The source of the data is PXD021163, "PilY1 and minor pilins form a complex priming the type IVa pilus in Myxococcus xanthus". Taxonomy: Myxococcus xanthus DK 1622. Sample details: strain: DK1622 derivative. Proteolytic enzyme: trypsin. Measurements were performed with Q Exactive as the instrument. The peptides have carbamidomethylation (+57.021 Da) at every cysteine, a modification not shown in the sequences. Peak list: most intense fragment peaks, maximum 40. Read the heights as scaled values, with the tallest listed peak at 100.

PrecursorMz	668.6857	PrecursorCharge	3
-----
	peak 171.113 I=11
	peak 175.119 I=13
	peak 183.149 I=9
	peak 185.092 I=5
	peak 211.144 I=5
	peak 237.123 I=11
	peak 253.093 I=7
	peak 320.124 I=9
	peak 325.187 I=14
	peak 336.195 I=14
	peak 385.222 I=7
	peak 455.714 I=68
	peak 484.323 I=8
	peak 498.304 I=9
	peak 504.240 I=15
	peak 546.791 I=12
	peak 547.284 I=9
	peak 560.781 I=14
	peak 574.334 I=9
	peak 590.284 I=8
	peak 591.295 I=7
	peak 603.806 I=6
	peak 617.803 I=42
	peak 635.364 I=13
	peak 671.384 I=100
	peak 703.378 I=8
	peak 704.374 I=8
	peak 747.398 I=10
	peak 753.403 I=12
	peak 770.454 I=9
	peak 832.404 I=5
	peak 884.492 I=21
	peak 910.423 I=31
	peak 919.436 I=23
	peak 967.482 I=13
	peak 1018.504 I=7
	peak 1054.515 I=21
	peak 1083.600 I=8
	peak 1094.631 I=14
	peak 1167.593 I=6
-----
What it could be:
  RVEIHCDPLNVPSAAVAR (confident)
Modified residues: only the fixed ones
Theoretical neutral mass: 2003.0371 Da
Share of listed intensity explained: 68%
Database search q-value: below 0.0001
From protein: Acetyltransferase, GNAT family (MXAN_1633, Q1DBT8)
Location: 137-154
Order not shown by the fragments: R1-E3, C6-D7, S13-A17
Marked peaks: 671.384 [y7]; 455.714 [b7++]; 617.803 [b10++]; 910.423 [b7]; 884.492 [y9]; 504.240 [b8++]; 1094.631 [y11]; 325.187 [internal-PLN]; 560.781 [b9++]; 336.195 [y7++]; 175.119 [y1]; 635.364 [b5]; 171.113 [internal-AV]; 183.149 [internal-PL-CO]; 770.454 [y8]; 498.304 [b4]; 574.334 [y6]; 385.222 [b3]; 185.092 [internal-PS]; 211.144 [internal-PL]